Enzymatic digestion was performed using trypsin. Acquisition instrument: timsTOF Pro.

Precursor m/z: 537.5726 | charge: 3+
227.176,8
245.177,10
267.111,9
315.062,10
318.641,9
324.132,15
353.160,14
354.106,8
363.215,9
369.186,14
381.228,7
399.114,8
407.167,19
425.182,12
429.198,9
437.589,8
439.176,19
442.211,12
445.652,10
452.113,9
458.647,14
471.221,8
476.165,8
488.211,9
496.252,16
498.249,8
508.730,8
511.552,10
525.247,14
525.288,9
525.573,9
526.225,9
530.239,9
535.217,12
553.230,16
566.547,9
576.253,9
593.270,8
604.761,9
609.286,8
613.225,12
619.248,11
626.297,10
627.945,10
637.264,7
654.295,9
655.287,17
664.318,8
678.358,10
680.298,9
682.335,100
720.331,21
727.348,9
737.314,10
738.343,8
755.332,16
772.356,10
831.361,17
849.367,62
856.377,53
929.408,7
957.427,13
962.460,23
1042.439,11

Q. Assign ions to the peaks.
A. 682.335 (y5); 856.377 (y6); 439.176 (internal-WDH); 407.167 (b4-H2O); 496.252 (y4); 755.332 (b7); 553.230 (b5); 324.132 (b3); 525.247 (a5); 957.427 (y7); 425.182 (b4); 613.225 (internal-C(+71.04)WDH); 535.217 (b5-H2O); 737.314 (b7-H2O); 363.215 (y3-H2O); 318.641 (b6-H2O^2+); 654.295 (b6); 476.165 (internal-C(+71.04)WD); 664.318 (y5-H2O); 637.264 (b6-NH3); 381.228 (y3)

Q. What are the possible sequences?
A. GHETQTTC(+71.04)WDHPK - 0.99

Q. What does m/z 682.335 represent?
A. m/z 682.335 = y5; the last 5 residues (WDHPK), charge 1+.

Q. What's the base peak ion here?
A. The signal at m/z 682.335 is annotated y5: the last 5 residues (WDHPK), charge 1+.